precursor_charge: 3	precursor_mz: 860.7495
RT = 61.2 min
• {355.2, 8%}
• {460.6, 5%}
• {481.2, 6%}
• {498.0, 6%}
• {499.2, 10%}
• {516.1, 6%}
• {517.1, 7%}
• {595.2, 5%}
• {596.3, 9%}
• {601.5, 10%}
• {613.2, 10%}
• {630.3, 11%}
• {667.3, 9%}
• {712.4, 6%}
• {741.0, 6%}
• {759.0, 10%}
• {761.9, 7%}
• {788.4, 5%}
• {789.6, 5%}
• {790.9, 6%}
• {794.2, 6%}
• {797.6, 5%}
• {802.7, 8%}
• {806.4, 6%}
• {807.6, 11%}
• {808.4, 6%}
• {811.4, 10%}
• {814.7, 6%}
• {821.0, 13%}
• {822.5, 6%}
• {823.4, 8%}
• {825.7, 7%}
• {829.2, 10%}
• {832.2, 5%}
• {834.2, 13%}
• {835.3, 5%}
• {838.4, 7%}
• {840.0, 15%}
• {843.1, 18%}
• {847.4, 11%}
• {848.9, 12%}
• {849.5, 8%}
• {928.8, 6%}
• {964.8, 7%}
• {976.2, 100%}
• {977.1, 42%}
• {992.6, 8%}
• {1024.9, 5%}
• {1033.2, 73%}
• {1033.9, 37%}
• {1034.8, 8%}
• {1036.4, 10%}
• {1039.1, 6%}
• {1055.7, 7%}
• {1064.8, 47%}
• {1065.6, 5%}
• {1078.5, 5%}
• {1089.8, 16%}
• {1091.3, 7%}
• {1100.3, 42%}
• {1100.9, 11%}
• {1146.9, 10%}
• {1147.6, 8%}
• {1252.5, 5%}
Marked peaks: y(13) 2+ = 667.3; y(14) 2+ = 741.0; y(15) 2+ = 806.4; y(18) 2+ = 976.2; y(19) 2+ = 1033.2; y(20) 2+ = 1089.8; y(21) 2+ = 1146.9; b(6) = 516.1; b(7) = 630.3; b(11) = 1100.3; y(12)-H2O 2+ = 601.5; b(6)-NH3 = 499.2; b(7)-NH3 = 613.2; b(9)-NH3 = 838.4
Interpretation: GGSSNINPQNMFNSPDGLGFDKAGR (fairly confident)
Elemental formula: C108H166N34O38S
Precursor error: +17.2 ppm
Share of listed intensity explained: 39%
Cleavages seen: 7 of 24

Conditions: Experimental condition: organism: Azotobacter chroococcum; strain: NCIMB 8003; material: cells. The protein sample was treated with trypsin for digestion. Acquisition details: instrument Orbitrap Fusion, fragmentation CID. Low-resolution MS/MS; allow 0.5 m/z on fragment masses.